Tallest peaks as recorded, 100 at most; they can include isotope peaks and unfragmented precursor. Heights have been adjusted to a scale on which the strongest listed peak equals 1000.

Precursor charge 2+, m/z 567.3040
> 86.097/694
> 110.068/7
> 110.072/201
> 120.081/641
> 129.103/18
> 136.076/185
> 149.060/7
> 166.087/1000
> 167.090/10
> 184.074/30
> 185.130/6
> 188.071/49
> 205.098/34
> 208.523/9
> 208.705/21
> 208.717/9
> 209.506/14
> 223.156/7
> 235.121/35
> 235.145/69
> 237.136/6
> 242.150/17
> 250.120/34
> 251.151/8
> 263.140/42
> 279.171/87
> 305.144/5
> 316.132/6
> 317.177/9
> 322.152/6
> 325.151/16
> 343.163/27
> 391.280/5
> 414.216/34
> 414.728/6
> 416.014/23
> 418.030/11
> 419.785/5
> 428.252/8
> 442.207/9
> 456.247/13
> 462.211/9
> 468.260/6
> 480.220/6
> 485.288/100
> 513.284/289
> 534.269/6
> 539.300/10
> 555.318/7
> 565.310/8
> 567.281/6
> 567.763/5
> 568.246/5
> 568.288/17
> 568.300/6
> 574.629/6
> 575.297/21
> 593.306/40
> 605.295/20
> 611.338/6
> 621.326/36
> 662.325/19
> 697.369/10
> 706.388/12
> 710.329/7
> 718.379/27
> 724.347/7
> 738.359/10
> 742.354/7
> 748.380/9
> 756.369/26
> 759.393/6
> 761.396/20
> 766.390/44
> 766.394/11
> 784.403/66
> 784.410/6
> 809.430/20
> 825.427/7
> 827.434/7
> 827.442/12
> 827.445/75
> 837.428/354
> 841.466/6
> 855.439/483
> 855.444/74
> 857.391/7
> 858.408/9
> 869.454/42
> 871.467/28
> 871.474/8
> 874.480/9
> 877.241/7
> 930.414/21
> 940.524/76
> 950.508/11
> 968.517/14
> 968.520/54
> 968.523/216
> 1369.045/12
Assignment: VYIHPSSALF
P(correct): 0.99
Calculated mass: 1132.5917 Da | Explained intensity: 80% | Cleavages seen: 6 of 9 | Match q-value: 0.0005 | Protein match: ATP-dependent RNA helicase DHX8 (DHX8, Q14562) | Taxon: Homo sapiens | Residues the ladder does not order: V1-Y2, I3-H4, P5-S6
Assigned peaks:
86.097	imm(L/I)
110.072	imm(H)
120.081	imm(F)
136.076	imm(Y)
166.087	y(1)
167.090	y(1) iso1
185.130	AL internal
223.156	IH-CO internal
235.121	HP internal
235.145	a(2)
251.151	IH internal
263.140	b(2)
279.171	y(2)
322.152	HPS internal
343.163	PSSA internal
414.216	YIH internal
456.247	PSSAL internal
485.288	a(4)
513.284	b(4)
621.326	y(6)
697.369	b(6)
766.390	b(7)-H2O
784.403	b(7)
827.445	a(8)
837.428	b(8)-H2O
855.439	b(8)
871.467	y(8)
940.524	a(9)
950.508	b(9)-H2O
968.520	b(9)

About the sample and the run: The specimen is from Homo sapiens. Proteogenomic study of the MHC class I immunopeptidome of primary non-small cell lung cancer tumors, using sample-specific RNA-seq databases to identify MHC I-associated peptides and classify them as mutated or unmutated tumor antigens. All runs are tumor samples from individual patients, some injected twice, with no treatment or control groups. Conditions of this sample: material: lung tumor tissue; clinical group: non-small cell lung carcinoma; extract: MHC class I immunoprecipitation (W6/32), eluted peptides. Protease: none. MS instrument: orbitrap.